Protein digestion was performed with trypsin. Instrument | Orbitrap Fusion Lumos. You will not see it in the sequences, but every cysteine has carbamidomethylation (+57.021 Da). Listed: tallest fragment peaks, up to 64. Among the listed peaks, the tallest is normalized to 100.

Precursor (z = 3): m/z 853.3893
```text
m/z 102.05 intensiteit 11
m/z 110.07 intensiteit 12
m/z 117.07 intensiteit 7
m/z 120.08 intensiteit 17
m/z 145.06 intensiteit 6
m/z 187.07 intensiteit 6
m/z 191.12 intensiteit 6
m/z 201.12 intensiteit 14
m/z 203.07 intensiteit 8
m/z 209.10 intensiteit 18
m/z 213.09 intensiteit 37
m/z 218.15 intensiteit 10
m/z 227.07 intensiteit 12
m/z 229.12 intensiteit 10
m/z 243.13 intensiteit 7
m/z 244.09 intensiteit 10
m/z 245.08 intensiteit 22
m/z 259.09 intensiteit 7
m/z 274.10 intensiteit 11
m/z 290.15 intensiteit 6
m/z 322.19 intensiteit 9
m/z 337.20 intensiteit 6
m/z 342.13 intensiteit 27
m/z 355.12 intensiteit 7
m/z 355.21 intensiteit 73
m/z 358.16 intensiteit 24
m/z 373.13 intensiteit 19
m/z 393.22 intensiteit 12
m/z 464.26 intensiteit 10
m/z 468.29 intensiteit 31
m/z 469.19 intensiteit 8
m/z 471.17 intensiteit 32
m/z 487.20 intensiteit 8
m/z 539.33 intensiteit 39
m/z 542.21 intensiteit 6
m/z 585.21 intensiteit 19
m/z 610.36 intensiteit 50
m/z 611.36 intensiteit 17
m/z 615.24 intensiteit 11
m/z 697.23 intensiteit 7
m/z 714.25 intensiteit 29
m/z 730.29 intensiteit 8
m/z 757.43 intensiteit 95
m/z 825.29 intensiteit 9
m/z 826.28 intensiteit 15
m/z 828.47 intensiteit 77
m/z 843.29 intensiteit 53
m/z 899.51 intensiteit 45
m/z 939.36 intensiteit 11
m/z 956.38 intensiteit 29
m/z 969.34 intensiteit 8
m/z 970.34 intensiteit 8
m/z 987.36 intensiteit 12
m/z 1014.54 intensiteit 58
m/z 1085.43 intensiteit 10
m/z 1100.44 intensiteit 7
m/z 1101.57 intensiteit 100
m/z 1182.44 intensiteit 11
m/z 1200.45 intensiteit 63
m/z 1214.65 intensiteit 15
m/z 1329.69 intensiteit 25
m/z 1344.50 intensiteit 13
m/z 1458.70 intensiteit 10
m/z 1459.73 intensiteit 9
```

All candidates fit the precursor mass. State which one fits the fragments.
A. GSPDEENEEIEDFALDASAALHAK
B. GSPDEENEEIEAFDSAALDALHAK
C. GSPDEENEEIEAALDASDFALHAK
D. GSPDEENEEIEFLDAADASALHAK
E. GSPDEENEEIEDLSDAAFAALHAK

Answer: E
Matched fragment ions of the b and y series: 12 for A, 9 for B, 9 for C, 9 for D and 17 for E.

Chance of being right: 99%
Labelled peaks:
ion	m/z
imm. E	102.05
imm. H	110.07
a_2	117.07
imm. F	120.08
b_2	145.06
DA internal	187.07
y_2-17	201.12
SD internal	203.07
HA internal	209.10
PD internal	213.09
y_2	218.15
DE-18 internal	227.07
DL internal	229.12
EI internal	243.13
EN internal	244.09
DE internal	245.08
EE internal	259.09
SDA internal	274.10
AAF internal	290.15
ALH internal	322.19
y_3-18	337.20
PDE internal	342.13
EEN-18 internal	355.12
y_3	355.21
IED internal	358.16
EEN internal	373.13
AALH internal	393.22
y_4	468.29
PDEE internal	471.17
EIED internal	487.20
y_5	539.33
PDEEN internal	585.21
y_6	610.36
PDEENE internal	714.25
y_7	757.43
y_8	828.47
y_9	899.51
b_9-18	969.34
b_9-17	970.34
b_9	987.36
y_10	1014.54
b_10	1100.44
y_11	1101.57
y_12	1214.65
y_13	1329.69
b_12	1344.50
y_14	1458.70